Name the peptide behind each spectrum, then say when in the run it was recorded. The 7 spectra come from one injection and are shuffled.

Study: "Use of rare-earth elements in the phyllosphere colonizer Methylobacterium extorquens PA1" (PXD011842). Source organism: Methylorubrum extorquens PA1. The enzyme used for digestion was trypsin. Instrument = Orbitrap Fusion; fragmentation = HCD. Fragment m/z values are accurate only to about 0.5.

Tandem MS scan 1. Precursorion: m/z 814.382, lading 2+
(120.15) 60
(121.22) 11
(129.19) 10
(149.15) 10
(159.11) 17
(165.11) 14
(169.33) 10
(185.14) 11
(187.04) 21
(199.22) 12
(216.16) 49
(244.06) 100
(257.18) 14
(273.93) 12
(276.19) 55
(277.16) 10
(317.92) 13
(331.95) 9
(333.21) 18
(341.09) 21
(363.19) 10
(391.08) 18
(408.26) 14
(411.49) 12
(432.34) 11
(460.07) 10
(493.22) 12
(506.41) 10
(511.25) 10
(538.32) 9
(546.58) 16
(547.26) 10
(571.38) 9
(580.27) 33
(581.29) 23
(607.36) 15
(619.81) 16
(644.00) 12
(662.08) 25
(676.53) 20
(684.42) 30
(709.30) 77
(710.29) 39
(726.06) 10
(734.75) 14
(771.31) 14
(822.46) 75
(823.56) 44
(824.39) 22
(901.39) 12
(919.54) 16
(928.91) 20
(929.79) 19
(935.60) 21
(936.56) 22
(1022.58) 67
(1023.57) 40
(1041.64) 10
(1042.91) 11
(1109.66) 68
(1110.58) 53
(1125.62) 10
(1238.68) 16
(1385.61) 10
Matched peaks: 276.19: y2, 333.21: y3, 493.22: y4, 580.27: y5, 709.30: y6, 822.46: y7, 935.60: y8, 1022.58: y9, 1109.66: y10, 244.06: b2, 391.08: b3, 919.54: b8, 901.39: b8-H2O, 216.16: a2, 363.19: a3, 120.15: immonium F, 159.11: immonium W, 710.29: y6 isotope, 823.56: y7 isotope, 1023.57: y9 isotope, 1110.58: y10 isotope
Best match: GWFQSSLLESC[Carbamidomethyl]GTR
Confidence in the match: 0.99
Eluted at 72.3 min

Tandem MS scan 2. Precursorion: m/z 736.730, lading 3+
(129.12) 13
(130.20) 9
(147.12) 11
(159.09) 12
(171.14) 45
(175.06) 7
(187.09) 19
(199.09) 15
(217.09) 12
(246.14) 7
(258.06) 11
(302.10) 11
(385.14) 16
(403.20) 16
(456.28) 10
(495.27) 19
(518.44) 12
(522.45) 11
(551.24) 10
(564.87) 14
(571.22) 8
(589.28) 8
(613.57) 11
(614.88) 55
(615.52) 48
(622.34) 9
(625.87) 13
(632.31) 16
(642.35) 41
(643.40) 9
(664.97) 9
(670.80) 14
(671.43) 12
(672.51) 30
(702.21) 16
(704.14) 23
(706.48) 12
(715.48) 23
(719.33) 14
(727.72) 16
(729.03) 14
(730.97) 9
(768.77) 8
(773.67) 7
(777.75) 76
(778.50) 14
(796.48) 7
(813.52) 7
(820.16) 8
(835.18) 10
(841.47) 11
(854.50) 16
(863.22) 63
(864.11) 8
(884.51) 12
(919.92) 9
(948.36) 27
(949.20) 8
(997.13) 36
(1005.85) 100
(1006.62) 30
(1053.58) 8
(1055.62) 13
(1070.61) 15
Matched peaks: 175.06: y1, 522.45: y9(2+), 614.88: y11(2+), 672.51: y12(2+), 729.03: y13(2+), 777.75: y14(2+), 863.22: y16(2+), 919.92: y17(2+), 613.57: y17(3+), 948.36: y18(2+), 1005.85: y19(2+), 670.80: y19(3+), 199.09: b2, 171.14: a2, 730.97: prec-H2O(3+)
Best match: VVDGLGNPIDGKGPIQSTERR
Confidence in the match: 0.99
Eluted at 41.5 min

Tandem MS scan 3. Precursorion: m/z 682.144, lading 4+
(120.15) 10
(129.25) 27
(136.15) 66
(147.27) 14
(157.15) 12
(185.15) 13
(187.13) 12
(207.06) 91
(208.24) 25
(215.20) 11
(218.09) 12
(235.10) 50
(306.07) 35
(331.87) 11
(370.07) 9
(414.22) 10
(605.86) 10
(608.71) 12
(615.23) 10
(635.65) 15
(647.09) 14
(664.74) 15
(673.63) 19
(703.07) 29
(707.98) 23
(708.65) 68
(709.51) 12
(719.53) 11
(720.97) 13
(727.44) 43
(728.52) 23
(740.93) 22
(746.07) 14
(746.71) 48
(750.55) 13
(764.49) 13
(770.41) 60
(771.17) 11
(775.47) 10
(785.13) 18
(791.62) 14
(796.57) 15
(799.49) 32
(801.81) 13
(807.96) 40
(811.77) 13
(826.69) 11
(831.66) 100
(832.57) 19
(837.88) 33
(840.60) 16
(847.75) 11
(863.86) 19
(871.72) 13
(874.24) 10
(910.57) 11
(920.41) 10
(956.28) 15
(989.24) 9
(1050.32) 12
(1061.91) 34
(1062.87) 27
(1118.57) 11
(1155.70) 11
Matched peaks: 147.27: y1, 218.09: y2, 727.44: y7, 840.60: y8, 799.49: y16(2+), 863.86: y17(2+), 920.41: y18(2+), 1061.91: y21(2+), 1118.57: y22(2+), 807.96: y24(3+), 235.10: b2, 306.07: b3, 207.06: a2, 136.15: immonium Y, 728.52: y7 isotope
Best match: AYALANPDALKSALVSATKLPEAVIAK
Confidence in the match: 0.99
Eluted at 90.1 min

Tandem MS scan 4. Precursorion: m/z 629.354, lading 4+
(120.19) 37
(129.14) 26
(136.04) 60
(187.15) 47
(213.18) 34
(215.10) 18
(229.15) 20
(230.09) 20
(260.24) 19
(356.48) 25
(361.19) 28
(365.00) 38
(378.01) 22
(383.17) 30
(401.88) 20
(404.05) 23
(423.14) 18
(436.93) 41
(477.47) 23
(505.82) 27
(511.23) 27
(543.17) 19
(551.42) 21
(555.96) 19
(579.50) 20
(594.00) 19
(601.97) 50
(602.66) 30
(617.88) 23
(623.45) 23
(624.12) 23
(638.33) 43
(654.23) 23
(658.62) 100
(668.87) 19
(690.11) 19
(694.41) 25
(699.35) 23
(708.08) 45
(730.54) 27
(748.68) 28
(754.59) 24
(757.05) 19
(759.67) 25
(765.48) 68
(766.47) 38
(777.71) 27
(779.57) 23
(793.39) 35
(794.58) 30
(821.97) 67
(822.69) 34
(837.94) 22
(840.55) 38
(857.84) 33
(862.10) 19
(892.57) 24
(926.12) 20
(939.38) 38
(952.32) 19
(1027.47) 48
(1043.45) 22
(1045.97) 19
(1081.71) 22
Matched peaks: 759.67: y6, 601.97: y10(2+), 658.62: y11(2+), 708.08: y12(2+), 765.48: y13(2+), 857.84: y15(2+), 939.38: y16(2+), 1045.97: y18(2+), 1081.71: y19(2+), 638.33: b7, 129.14: a2, 436.93: y7(2+) or b9(2+), 821.97: y14(2+) or b16(2+), 136.04: immonium Y
Best match: VGVPADVYAIDVLTTQIEQAKKR
Confidence in the match: 0.99
Eluted at 83.5 min

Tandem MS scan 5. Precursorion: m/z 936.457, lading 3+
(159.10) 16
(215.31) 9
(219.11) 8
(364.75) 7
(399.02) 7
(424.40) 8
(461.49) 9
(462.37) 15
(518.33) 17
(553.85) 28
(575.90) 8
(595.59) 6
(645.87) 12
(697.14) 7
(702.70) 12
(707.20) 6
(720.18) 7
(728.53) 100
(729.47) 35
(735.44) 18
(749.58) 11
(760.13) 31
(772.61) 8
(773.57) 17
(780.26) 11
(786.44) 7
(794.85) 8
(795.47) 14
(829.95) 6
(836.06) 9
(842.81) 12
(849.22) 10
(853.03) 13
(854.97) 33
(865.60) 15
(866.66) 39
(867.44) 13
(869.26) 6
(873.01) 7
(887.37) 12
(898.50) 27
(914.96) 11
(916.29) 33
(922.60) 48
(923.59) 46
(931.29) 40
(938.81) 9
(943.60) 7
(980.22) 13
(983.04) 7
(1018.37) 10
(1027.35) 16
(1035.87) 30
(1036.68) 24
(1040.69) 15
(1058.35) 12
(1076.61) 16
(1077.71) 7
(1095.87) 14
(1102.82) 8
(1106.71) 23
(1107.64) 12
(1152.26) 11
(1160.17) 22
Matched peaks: 461.49: y5, 518.33: y6, 728.53: y8, 364.75: y8(2+), 865.60: y9, 922.60: y10, 1106.71: y12, 760.13: y17(2+), 866.66: y19(2+), 916.29: y20(2+), 980.22: y21(2+), 697.14: y22(3+), 735.44: y23(3+), 773.57: y24(3+), 898.50: y27(3+), 1076.61: b9, 794.85: b15(2+), 887.37: b17(2+), 943.60: b18(2+), 1040.69: b20(2+), 219.11: a2, 1035.87: y11 or y22-H2O(2+), 159.10: immonium W, 729.47: y8 isotope, 1077.71: b9 isotope, 1107.64: y12 isotope
Best match: DMGWDDEKVNVNGGAIAIGHPIGASGAR
Confidence in the match: 0.99
Eluted at 64.5 min

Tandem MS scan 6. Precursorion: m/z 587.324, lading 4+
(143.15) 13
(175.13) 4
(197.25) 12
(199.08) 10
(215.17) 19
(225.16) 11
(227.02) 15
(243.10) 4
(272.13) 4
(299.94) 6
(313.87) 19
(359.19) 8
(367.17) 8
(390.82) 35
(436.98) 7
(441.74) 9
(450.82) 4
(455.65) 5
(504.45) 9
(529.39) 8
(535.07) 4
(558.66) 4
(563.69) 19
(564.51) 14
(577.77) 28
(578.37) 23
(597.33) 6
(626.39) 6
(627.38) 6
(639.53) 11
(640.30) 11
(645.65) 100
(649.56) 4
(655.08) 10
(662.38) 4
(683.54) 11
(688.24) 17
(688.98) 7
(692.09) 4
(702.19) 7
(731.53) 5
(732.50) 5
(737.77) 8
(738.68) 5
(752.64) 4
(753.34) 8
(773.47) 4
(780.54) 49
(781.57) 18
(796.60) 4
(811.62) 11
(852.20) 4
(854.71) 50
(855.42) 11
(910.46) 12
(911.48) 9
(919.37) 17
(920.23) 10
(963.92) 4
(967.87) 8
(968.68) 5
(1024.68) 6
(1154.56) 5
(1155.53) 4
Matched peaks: 175.13: y1, 359.19: y3, 529.39: y5, 626.39: y6, 313.87: y6(2+), 683.54: y7, 780.54: y8, 390.82: y8(2+), 1024.68: y10, 688.24: y13(2+), 737.77: y14(2+), 854.71: y16(2+), 919.37: y17(2+), 967.87: y18(2+), 645.65: y18(3+), 243.10: b2, 639.53: b6, 441.74: b12(3+), 225.16: b2-H2O, 855.42: b8-H2O, 215.17: a2, 781.57: y8 isotope
Best match: ELGLPESFVGRHPFPGPGLAIR
Confidence in the match: 0.99
Eluted at 74.8 min

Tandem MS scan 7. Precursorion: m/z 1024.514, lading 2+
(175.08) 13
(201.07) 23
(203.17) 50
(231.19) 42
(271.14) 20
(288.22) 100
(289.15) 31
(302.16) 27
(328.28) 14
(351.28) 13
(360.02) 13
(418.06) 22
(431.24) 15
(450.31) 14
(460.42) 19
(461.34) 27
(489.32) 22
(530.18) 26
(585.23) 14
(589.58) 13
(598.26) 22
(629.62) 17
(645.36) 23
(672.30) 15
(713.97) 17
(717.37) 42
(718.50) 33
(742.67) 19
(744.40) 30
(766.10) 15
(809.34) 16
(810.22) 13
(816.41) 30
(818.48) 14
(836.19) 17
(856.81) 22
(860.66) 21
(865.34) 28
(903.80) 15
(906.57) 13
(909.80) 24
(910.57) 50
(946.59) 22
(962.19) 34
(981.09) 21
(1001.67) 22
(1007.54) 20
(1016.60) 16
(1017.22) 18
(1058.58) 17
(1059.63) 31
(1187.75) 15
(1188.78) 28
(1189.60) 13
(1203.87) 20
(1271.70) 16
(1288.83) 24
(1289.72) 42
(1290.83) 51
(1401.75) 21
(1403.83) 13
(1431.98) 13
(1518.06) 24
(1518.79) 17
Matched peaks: 175.08: y1, 288.22: y2, 717.37: y6, 816.41: y7, 1058.58: y9, 1187.75: y10, 1288.83: y11, 1401.75: y12, 809.34: y14(2+), 231.19: b2, 302.16: b3, 431.24: b4, 271.14: y2-NH3, 1271.70: y11-NH3, 203.17: a2
Best match: MVAETDLTEIEVEKGDLR
Confidence in the match: 0.99
Eluted at 61.2 min